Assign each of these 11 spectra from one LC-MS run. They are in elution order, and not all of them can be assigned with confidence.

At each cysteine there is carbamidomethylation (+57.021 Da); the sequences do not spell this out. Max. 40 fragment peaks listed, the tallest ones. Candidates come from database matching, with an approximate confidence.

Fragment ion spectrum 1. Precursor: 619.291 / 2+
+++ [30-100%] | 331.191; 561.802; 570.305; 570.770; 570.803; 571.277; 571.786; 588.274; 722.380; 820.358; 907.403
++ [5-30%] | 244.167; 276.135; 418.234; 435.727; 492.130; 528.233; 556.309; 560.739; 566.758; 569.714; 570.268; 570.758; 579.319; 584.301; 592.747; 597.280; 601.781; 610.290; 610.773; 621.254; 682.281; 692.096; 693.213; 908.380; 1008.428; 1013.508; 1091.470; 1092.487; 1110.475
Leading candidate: KTSTPS(+79.97)PQPSK
Match confidence: 0.99
Also possible: none close
Precursor neutral mass: 1236.567 Da
Peaks accounted for: b4 (418.234), y5 (556.309), p-98^2+ (570.305), b6-98 (584.301), p-18^2+ (610.290), p-17^2+ (610.773), b6 (682.281), y7-98 (722.380), y7 (820.358), b8 (907.403), y9 (1008.428), b10 (1091.470)

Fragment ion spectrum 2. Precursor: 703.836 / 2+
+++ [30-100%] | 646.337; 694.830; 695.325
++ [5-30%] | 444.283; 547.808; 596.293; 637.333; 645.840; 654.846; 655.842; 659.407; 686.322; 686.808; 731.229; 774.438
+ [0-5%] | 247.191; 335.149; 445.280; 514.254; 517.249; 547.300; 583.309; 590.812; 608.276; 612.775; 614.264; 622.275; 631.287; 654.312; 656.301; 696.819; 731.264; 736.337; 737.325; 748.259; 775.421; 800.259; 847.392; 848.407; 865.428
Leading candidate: QSHS(+79.97)LDSKPTVK
Match confidence: 0.98
Also possible: none close
Precursor neutral mass: 1405.657 Da
Peaks accounted for: b3-18 (335.149), y4 (444.283), y10-98^2+ (547.300), y10^2+ (596.293), b11-17^2+ (622.275), p-98^2+ (654.846), y6 (659.407), p-18^2+ (694.830), p-17^2+ (695.325), b7-98 (737.325), y7 (774.438)

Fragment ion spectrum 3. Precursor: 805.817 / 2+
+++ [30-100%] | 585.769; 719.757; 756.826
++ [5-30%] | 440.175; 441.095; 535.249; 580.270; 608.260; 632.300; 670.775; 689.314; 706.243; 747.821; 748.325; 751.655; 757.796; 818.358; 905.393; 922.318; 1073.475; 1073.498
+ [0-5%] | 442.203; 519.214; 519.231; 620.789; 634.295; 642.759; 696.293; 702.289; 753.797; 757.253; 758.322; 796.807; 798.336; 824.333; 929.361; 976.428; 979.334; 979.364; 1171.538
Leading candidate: DTGS(+79.97)PPASEGPTDGSR
Match confidence: 0.90
Also possible: DT(+79.97)GSPPASEGPTDGSR (prob. 0.10)
Precursor neutral mass: 1609.619 Da
Peaks accounted for for the first candidate: b5-98 (440.175), b4 (441.095), y5 (535.249), y12^2+ (585.769), b7-98 (608.260), y6 (632.300), y7 (689.314), b7 (706.243), p-98^2+ (756.826), p-18^2+ (796.807), y8 (818.358), b9-98 (824.333), y9 (905.393), b9 (922.318), y10 (976.428), b10 (979.334), y11 (1073.475)

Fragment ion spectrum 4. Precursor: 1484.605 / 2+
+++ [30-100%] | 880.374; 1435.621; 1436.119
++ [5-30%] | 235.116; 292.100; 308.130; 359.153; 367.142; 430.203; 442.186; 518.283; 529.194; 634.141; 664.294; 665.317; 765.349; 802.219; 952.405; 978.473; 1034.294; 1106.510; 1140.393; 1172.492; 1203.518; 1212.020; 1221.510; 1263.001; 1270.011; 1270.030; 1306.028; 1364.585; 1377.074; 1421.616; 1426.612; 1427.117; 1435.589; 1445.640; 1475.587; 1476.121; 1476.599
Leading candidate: SEAAAPHTDAGGGLSS(+79.97)DEEEGTSSQAEAAR
Match confidence: 0.50
Also possible: SEAAAPHTDAGGGLS(+79.97)SDEEEGTSSQAEAAR (prob. 0.40)
Precursor neutral mass: 2967.195 Da
Peaks accounted for for the first candidate: b4 (359.153), b7 (664.294), b8 (765.349), b9 (880.374), y11 (1106.510), y24-98^2+ (1172.492), y25^2+ (1270.011), y13 (1364.585), p-98^2+ (1435.621), p-98^2+ isotope (1436.119), p-18^2+ (1475.587)

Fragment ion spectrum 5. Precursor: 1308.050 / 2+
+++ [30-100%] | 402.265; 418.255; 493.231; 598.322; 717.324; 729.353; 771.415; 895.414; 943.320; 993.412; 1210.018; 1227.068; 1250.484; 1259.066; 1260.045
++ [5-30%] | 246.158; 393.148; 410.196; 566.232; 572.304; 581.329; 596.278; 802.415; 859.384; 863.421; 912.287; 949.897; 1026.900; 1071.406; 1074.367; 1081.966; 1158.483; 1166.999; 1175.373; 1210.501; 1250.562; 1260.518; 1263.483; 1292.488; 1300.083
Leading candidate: S(+79.97)PQTLAPVGEDAM(+15.99)KTPS(+79.97)PAAEDAR
Match confidence: 0.45
Also possible: SPQTLAPVGEDAM(+15.99)KT(+79.97)PS(+79.97)PAAEDAR (prob. 0.10)
Precursor neutral mass: 2614.085 Da
Peaks accounted for for the first candidate: y2 (246.158), y7 (729.353), y9-98 (895.414), y9 (993.412), b11-17 (1158.483), p-98^2+ (1259.066)

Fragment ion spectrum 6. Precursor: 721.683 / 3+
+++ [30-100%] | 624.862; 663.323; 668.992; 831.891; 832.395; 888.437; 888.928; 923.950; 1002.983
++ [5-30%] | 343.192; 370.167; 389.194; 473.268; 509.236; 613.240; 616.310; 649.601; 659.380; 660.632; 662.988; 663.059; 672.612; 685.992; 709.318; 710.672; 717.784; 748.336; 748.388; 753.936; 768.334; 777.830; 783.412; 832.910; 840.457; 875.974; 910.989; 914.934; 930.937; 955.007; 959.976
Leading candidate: ASSAALSCS(+79.97)PRPTPAVVHFK
Match confidence: 0.70
Also possible: ASSAALS(+79.97)CSPRPTPAVVHFK (prob. 0.15)
Precursor neutral mass: 2162.027 Da
Peaks accounted for for the first candidate: b5-18 (370.167), y11^2+ (624.862), y12-98^2+ (659.380), y18^3+ (668.992), b8 (748.336), y14^2+ (831.891), y14^2+ isotope (832.395), y15^2+ (888.437), y16-18^2+ (914.934), y16^2+ (923.950), b19-98^2+ (959.976), y18^2+ (1002.983)

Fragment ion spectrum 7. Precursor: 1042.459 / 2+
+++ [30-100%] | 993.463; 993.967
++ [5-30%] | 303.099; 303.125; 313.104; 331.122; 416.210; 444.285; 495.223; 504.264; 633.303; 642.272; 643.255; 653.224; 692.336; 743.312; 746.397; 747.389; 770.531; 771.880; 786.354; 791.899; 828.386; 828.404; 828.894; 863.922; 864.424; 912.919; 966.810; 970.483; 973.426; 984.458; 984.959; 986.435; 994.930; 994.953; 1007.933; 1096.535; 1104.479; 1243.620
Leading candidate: GSDALSET(+79.97)SSVSHIEDLEK
Match confidence: 0.35
Also possible: GSDALSETSS(+79.97)VSHIEDLEK (prob. 0.25); GSDALS(+79.97)ETSSVSHIEDLEK (prob. 0.15); GSDALSETS(+79.97)SVSHIEDLEK (prob. 0.10)
Precursor neutral mass: 2082.903 Da
Peaks accounted for for the first candidate: b4 (331.122), y4 (504.264), y5 (633.303), b7-18 (642.272), b8-98 (743.312), y6 (746.397), y14-98^2+ (771.880), y15-98^2+ (828.404), y16-98^2+ (863.922), y16-98^2+ isotope (864.424), y16^2+ (912.919), y8 (970.483), p-98^2+ (993.463), p-98^2+ isotope (993.967), y11 (1243.620)

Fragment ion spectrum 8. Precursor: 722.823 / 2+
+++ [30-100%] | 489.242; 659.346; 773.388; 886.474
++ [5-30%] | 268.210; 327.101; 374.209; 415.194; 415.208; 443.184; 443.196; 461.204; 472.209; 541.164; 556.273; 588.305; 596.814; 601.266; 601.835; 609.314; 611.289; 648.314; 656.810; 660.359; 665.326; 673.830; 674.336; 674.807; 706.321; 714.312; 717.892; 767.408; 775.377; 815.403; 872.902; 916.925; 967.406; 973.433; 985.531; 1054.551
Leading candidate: EYS(+79.97)VLNAVDQAR
Match confidence: 0.99
Also possible: none close
Precursor neutral mass: 1443.631 Da
Peaks accounted for: y3 (374.209), b4-98 (461.204), y4-17 (472.209), y4 (489.242), b4-18 (541.164), y5 (588.305), y11-98^2+ (609.314), y6 (659.346), p-98^2+ (673.830), p-98^2+ isotope (674.336), p-17^2+ (714.312), y7 (773.388), y8 (886.474), y9 (985.531), y10-98 (1054.551)

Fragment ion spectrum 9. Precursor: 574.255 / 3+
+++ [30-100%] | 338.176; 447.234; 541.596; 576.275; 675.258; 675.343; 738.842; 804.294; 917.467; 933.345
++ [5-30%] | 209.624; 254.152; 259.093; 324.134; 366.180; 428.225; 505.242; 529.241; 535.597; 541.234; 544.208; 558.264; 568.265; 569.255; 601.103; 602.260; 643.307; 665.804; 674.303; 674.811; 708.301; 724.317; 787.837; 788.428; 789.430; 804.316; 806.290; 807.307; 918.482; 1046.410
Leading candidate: KFS(+79.97)TMEELVEHYK
Match confidence: 0.65
Also possible: KFST(+79.97)MEELVEHYK (prob. 0.35)
Precursor neutral mass: 1719.743 Da
Peaks accounted for for the first candidate: internal EE (259.093), y5^2+ (338.176), y3 (447.234), internal VEHY (529.241), p-98^3+ (541.596), b4 (544.208), y4-18 (558.264), p-18^3+ (568.265), y4 (576.275), b5 (675.258), y5 (675.343), b12-98^2+ (738.842), b12^2+ (787.837), y6 (788.428), b6 (804.294), y7 (917.467), b7 (933.345), b8 (1046.410)

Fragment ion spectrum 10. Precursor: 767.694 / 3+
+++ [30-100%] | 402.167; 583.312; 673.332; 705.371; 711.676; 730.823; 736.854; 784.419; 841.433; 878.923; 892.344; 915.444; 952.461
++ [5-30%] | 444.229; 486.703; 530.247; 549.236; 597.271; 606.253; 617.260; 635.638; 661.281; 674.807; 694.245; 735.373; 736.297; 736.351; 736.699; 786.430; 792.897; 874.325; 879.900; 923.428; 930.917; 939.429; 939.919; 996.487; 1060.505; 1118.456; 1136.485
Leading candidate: S(+79.97)PSLDNPTPFPNLGPSENPLK
Match confidence: 0.75
Also possible: SPS(+79.97)LDNPTPFPNLGPSENPLK (prob. 0.10)
Precursor neutral mass: 2300.060 Da
Peaks accounted for for the first candidate: y11^2+ (583.312), b6 (694.245), y13^2+ (705.371), y7 (784.419), y8 (841.433), b8-18 (874.325), b8 (892.344), b10-18 (1118.456), b10 (1136.485)

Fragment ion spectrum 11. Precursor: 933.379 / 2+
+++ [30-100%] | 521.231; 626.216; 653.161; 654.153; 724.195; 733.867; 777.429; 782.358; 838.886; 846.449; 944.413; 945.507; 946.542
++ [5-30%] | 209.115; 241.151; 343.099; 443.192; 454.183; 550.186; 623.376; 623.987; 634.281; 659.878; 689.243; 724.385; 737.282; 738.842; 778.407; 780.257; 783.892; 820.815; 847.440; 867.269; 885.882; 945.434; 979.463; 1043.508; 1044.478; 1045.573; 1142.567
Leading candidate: (+42.01)-ACS(+79.97)PDAVVS(+79.97)PSSAFLR
Match confidence: 0.90
Also possible: none close
Precursor neutral mass: 1864.743 Da
Peaks accounted for: b6-98 (626.216), b5 (653.161), b6 (724.195), y7 (777.429), y8-98 (846.449), y8 (944.413), y9-98 (945.507), y9 (1043.508), y10 (1142.567)

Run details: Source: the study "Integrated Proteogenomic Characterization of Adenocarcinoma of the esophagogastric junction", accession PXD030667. Derived from Homo sapiens. Proteogenomic study of adenocarcinoma of the esophagogastric junction (AEG), profiling the proteome and phosphoproteome of tumor tissues and paired normal adjacent tissues from 103 untreated patients. Tumor versus normal differences and proteomic subtypes of tumors were examined. Cleaved with trypsin. Instrument used: autoflex.